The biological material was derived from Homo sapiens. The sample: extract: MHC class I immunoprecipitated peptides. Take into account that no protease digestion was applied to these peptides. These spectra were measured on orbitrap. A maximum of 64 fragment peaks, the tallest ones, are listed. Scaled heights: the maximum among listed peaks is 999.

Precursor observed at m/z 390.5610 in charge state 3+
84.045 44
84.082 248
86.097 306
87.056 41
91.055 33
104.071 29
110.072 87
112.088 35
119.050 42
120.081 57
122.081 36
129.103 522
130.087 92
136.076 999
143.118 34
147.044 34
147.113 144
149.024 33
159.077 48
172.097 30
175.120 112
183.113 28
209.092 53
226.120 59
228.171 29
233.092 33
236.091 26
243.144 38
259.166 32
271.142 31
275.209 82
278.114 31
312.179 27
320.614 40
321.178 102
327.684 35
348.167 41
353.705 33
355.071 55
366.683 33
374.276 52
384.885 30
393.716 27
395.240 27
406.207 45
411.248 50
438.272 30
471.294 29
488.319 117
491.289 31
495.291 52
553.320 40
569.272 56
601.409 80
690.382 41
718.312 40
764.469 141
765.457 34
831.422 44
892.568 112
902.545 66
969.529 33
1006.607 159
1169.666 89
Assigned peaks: {"84.082": "imm. K-17", "86.097": "imm. L/I", "87.056": "imm. N", "129.103": "y1-18", "130.087": "y1-17", "136.076": "imm. Y", "147.113": "y1", "228.171": "int VK", "243.144": "int NK", "275.209": "y2", "278.114": "b2", "374.276": "y3", "384.885": "prec-17(3+)", "406.207": "b3", "438.272": "y7-17(2+)", "471.294": "y4-17", "488.319": "y4", "495.291": "y8-17(2+)", "569.272": "b4", "601.409": "y5", "764.469": "y6", "892.568": "y7", "1006.607": "y8", "1169.666": "prec"}
Candidate peptides:
1) YNKYINVKK (very high, 99%)
Modified residues: none; Precursor mass error: +0.6 ppm; Share of listed intensity explained: 67%; Backbone bonds with an ion: 8 of 8; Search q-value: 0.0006; Taxon: Homo sapiens; Measured neutral mass: 1168.661 Da; Order not fixed by the main ion series: none